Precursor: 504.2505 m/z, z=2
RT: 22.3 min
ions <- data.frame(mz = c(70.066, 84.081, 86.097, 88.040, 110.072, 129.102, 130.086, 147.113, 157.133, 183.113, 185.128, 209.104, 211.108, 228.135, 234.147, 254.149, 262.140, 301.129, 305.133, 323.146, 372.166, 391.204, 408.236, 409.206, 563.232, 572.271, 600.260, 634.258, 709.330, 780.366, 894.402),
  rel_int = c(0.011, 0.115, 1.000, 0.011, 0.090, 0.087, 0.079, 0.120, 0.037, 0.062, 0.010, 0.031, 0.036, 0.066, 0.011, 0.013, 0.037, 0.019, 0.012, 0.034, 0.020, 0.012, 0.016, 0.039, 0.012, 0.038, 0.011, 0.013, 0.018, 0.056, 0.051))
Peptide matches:
#1 INAHYFDK 0.99
Mods: none | Elemental formula: C47H66N12O13 | Theoretical neutral mass: 1006.4872 Da | Bond coverage: 7 of 7 | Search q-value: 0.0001 | Measured neutral mass: 1006.486 Da | Order not fixed by the main ion series: none
Ions assigned:
147.113  y1
262.140  y2
409.206  y3
572.271  y4
709.330  y5
780.366  y6
894.402  y7
228.135  b2
129.102  y1-18
130.086  y1-17
211.108  b2-17
209.104  int. AH
301.129  int. HY
323.146  int. NAH
372.166  int. AHY
84.081  imm. K-17
86.097  imm. L/I
88.040  imm. D
110.072  imm. H

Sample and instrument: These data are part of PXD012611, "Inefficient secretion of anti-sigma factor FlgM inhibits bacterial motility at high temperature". The sample is from Escherichia coli. Sample details: run type: fraction series; material: cells; pool: peptides of all growth temperatures (37°C and 42°C); extract: high pH reversed-phase peptide fraction. The protease here was trypsin. The instrument in this experiment was Q Exactive.